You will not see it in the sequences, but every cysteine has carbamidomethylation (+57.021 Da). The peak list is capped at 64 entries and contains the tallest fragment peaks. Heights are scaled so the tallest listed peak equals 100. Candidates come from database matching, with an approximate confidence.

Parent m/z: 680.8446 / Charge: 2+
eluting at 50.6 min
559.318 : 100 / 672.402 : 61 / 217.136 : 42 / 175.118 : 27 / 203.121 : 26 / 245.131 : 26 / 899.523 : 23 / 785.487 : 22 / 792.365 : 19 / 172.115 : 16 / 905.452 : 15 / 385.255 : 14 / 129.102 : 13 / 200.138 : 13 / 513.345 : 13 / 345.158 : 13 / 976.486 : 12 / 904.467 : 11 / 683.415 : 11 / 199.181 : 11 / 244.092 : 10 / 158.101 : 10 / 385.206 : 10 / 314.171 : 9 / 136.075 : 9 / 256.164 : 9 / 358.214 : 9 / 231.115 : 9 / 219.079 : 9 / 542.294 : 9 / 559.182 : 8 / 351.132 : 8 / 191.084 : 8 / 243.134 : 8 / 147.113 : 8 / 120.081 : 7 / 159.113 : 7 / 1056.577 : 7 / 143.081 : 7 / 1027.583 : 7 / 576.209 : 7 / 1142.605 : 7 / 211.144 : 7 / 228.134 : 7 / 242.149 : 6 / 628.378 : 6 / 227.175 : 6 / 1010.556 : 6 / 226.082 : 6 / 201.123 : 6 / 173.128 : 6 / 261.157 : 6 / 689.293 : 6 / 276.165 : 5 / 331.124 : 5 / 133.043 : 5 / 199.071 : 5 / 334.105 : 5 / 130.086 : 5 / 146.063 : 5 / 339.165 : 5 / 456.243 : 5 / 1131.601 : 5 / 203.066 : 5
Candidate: MSDQNIIPSVTR
How sure: very strong, 99%
Alternative assignments: none in contention
Molecular formula: C56H97N17O20S | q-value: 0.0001 | Protein's organism: Mus musculus | Observed mass: 1359.675 Da | Residues the ladder does not order: M1-S2, P8-V10
Peak assignments: 173.128 int(VT-28) | 175.118 y1 | 191.084 a2 | 199.181 int(II-28) | 200.138 int(NI-28) | 201.123 int(VT) | 203.066 int(SD) | 211.144 int(IP) | 219.079 b2 | 227.175 int(II) | 228.134 int(NI) | 244.092 int(DQ) | 276.165 y2 | 331.124 int(SDQ) | 334.105 b3 | 385.206 int(PSVT) | 542.294 y5-17 | 559.182 b5-17 | 559.318 y5 | 576.209 b5 | 672.402 y6 | 689.293 b6 | 785.487 y7 | 899.523 y8 | 1010.556 y9-17 | 1027.583 y9 | 1142.605 y10

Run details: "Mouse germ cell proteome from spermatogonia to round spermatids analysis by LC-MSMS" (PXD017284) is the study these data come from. The sample derives from Mus musculus. Sample details: material: male germ cells; fraction: fraction 3. The proteins were cleaved with trypsin. Fragmentation: HCD; instrument: Q Exactive HF.